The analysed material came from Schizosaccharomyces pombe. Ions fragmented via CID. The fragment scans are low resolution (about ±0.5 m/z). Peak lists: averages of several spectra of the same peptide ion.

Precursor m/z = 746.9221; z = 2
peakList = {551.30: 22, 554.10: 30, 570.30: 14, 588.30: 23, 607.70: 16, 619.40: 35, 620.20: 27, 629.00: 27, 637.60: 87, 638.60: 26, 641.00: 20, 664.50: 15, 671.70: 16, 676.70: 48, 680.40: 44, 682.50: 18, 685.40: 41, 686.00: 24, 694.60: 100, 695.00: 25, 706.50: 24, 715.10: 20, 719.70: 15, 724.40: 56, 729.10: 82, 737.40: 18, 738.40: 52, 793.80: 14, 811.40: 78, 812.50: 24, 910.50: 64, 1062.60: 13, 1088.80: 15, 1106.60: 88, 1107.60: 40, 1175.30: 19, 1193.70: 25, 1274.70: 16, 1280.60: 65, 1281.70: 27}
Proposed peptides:
1. VISSPVVSSPIHALS - confident, 99%
Chemical formula: C67H113N17O21; Bond coverage: 8 of 14; Residues whose order the peaks leave open: V1-I2, P5-V6, S9-A13
Peaks accounted for: b14^2+ 694.60 | y11 1106.60 | y8 811.40 | y13 1280.60 | y9 910.50 | y7 724.40 | precursor-H2O^2+ 738.40 | y11 M+1 1107.60 | y6-H2O 619.40 | y11^2+ 554.10 | y13 M+1 1281.70 | y12 1193.70 | y8 M+1 812.50 | y13^2+ 641.00 | b7 682.50 | b13 1274.70 | b7-H2O 664.50